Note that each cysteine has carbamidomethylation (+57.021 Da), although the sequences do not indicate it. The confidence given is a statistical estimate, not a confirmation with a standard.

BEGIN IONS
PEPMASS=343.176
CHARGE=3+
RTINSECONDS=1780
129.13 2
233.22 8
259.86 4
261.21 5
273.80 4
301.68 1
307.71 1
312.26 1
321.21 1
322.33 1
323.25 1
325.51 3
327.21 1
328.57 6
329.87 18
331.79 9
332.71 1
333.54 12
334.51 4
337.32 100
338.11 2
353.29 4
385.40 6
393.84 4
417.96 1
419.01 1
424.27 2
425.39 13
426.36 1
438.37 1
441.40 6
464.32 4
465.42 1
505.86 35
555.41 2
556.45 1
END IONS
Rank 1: QLQGHMWK
Confidence in the match: fairly high, 95%
Calculated mass: 1026.5069 Da
Explained intensity: 55%
Protein match: Enolase-phosphatase E1 (Enoph1, Q8BGB7)
Species: Mus musculus
Precursor neutral mass: 1026.506 Da
Order not fixed by the main ion series: Q1-L2, G4-H5, W7-K8
Assignments: 337.32 prec-H2O³⁺, 329.87 y5²⁺, 333.54 y2, 353.29 b3-NH3, 273.80 b5-H2O²⁺, 393.84 y6²⁺, 464.32 y3, 129.13 y1-H2O, 465.42 y3 isotope

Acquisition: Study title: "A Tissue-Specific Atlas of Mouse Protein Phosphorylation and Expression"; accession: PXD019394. Origin (species): Mus musculus. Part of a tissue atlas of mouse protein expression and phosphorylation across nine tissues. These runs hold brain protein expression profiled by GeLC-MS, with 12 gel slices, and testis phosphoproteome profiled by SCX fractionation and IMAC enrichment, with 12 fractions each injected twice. Recorded for this sample: run type: fraction series; material: brain; extract: whole proteome, in-gel tryptic digest; fraction: 10. For digestion, trypsin was used. Mass spectrometer LTQ Orbitrap, fragmentation CID. Expect fragment mass errors of up to 0.5 m/z.